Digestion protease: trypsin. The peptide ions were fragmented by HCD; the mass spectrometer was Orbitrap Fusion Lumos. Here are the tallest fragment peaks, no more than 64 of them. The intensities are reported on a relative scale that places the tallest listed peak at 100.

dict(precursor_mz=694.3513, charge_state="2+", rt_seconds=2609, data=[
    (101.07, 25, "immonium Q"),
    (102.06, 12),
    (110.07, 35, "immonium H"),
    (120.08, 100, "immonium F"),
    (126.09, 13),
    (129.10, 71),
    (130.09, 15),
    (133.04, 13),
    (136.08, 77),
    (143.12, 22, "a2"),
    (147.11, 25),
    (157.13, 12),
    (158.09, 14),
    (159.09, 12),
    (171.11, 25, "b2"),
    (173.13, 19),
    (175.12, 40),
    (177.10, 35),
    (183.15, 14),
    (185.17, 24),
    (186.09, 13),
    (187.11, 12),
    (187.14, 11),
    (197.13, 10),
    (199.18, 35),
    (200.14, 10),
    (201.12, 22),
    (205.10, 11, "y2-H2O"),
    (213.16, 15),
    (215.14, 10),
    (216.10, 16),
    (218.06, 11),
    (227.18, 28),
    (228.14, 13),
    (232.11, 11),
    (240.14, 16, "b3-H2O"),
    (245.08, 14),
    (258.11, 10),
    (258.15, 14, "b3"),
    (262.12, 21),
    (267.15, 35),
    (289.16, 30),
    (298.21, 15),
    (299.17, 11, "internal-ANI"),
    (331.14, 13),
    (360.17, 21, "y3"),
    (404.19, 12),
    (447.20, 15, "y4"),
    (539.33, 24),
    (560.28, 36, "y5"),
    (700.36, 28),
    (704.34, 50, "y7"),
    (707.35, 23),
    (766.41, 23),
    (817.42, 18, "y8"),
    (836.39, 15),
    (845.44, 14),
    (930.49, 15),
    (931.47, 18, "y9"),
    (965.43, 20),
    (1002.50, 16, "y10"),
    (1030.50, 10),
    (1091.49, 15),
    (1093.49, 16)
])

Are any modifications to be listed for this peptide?
No, none.

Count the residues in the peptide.
The peptide has 14 residues.

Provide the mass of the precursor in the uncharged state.
With 1.00728 as the proton mass, (m/z − 1.00728) × 2 = 1386.688 Da.

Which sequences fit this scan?
IGSQANIGSLSHGF (high, 99%)

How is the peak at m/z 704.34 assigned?
m/z 704.34 corresponds to y7, i.e. the last 7 residues (GSLSHGF), charge 1+.

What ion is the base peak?
m/z 120.08 is assigned as immonium F, that is, the immonium ion of phenylalanine.

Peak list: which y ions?
y3, y4, y5, y7, y8, y9 and y10.

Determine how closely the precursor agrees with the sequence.
Calculated m/z 694.3519 implies an error of -0.8 ppm.